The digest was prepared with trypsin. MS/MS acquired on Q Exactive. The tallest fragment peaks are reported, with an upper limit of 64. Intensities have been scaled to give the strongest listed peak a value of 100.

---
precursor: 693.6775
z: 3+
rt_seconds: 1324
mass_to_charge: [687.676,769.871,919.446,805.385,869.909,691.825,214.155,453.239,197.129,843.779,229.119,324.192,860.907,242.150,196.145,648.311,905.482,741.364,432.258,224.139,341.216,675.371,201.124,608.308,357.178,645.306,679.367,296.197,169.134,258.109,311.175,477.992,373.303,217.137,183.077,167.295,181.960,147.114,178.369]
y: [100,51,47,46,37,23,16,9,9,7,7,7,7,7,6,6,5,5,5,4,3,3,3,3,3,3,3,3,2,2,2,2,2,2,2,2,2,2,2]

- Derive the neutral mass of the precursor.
  2078.011 Da = 3 × (m/z − 1.00728).

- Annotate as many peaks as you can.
  147.114 (y1), 432.258 (y3), 905.482 (y7), 453.239 (y7²⁺), 648.311 (y11²⁺), 691.825 (y12²⁺), 741.364 (y13²⁺), 769.871 (y14²⁺), 805.385 (y15²⁺), 869.909 (y16²⁺), 919.446 (y17²⁺), 242.150 (b2), 341.216 (b3), 860.907 (y16-H2O²⁺), 224.139 (b2-H2O), 324.192 (b3-NH3), 214.155 (a2), 687.676 (prec-H2O³⁺), 201.124 (internal-VE-CO), 229.119 (internal-VE), 258.109 (internal-EAG), 357.178 (internal-VEAG)

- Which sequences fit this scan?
  * QLVEAGVSSSSETEKDREK (99%)

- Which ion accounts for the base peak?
  You are looking at prec-H2O³⁺ at m/z 687.676, which corresponds to the whole peptide after loss of water.

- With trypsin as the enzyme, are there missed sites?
  2 skipped, after K15 and R17.